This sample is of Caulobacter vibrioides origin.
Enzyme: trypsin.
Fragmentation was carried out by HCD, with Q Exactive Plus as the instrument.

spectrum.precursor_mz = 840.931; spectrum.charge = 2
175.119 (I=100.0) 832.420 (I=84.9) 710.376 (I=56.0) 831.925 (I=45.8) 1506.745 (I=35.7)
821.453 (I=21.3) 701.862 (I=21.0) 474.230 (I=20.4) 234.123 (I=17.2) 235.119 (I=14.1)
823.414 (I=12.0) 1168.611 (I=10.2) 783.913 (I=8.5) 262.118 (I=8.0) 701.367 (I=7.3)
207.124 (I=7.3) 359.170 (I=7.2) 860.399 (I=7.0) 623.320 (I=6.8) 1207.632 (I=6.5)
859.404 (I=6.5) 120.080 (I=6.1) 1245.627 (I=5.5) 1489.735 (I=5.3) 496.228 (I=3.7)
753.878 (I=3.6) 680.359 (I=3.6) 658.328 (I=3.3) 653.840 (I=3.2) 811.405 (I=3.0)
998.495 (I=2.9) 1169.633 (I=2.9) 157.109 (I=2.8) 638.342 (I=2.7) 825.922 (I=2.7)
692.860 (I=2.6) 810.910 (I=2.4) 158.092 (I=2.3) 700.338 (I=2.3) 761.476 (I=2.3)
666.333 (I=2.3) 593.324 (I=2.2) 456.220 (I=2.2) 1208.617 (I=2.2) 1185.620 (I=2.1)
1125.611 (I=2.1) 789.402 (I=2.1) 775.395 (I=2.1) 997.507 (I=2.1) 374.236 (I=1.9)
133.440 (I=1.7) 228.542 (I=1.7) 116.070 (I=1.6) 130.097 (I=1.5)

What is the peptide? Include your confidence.
NFPHGLGQISRPSDR
Confidence: 99%

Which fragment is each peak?
175.119 -> y1 +R; 474.230 -> y4 +PSD; 1185.620 -> y11; 593.324 -> y11++; 710.376 -> y13++ +PH; 783.913 -> y14++ +F; 262.118 -> b2 +NF; 359.170 -> b3 +P; 496.228 -> b4 +H; 666.333 -> b6 +GL; 1207.632 -> b11; 1506.745 -> b14 +PSD; 753.878 -> b14++; 157.109 -> y1-H2O; 158.092 -> y1-NH3; 456.220 -> y4-H2O; 700.338 -> y6-NH3; 997.507 -> y9-H2O; 998.495 -> y9-NH3; 1168.611 -> y11-NH3; 701.367 -> y13-H2O++; 701.862 -> y13-NH3++; 775.395 -> y14-NH3++; 1489.735 -> b14-NH3; 234.123 -> a2; 638.342 -> a6; 831.925 -> precursor-H2O++; 832.420 -> precursor-NH3++; 207.124 -> int(PH-CO); 235.119 -> int(PH); 120.080 -> imm. F

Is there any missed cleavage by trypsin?
No, none.

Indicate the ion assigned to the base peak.
The signal at m/z 175.119 is annotated y1: the last residue (R), charge 1+.